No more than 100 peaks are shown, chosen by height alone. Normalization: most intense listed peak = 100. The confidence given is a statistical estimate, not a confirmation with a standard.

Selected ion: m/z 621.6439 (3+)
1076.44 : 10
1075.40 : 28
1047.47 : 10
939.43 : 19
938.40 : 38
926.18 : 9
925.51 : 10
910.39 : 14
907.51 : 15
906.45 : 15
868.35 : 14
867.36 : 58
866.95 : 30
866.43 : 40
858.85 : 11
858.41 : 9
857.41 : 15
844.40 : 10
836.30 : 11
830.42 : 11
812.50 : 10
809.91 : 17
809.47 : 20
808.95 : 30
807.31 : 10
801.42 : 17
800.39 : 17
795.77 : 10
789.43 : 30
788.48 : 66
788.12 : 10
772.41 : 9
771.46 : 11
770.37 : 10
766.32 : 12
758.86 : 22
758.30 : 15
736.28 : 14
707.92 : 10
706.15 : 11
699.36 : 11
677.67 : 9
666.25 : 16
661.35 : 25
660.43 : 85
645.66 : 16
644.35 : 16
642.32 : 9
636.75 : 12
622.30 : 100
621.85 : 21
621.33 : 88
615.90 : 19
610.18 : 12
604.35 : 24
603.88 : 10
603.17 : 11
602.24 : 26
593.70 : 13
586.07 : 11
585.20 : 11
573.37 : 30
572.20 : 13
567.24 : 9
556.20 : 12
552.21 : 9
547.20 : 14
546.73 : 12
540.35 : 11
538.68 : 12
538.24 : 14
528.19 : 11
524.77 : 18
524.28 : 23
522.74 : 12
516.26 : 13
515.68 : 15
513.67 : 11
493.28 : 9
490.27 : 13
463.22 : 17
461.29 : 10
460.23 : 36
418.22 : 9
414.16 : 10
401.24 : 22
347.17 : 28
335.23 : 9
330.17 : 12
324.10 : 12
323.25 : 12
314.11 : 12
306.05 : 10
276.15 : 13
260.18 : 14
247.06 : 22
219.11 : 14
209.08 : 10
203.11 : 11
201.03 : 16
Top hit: MDTTFRDAHQSLLATR [0.99]
Chemical formula: C78H127N25O26S
Mass error: -0.3 ppm
Source protein: Pyruvate carboxylase, mitochondrial (PC, P11498)
Protein positions: 566-581
Peptide ends: one end was not made by the enzyme
What each peak is: 660.43 (y6), 788.48 (y7), 867.36 (b7), 866.43 (y15^2+), 938.40 (b8), 460.23 (y4), 573.37 (y5), 789.43 (y7 iso1), 808.95 (y14^2+), 347.17 (y3), 1075.40 (b9), 602.24 (b10^2+), 661.35 (y6 iso1), 758.86 (b13^2+ or y13^2+), 247.06 (b2), 939.43 (b8 iso1), 463.22 (y8^2+), 868.35 (b7 iso1), 219.11 (a2), 538.24 (b9^2+), 276.15 (y2), 330.17 (y3-17 or b3-18), 771.46 (y7-17), 1076.44 (b9 iso1), 707.92 (y12^2+), 461.29 (y4 iso1), 925.51 (y8)

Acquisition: The sample was obtained from Homo sapiens. Proteolytic enzyme: trypsin. These are HCD spectra acquired on LTQ Orbitrap. Expect fragment mass errors of up to 0.5 m/z.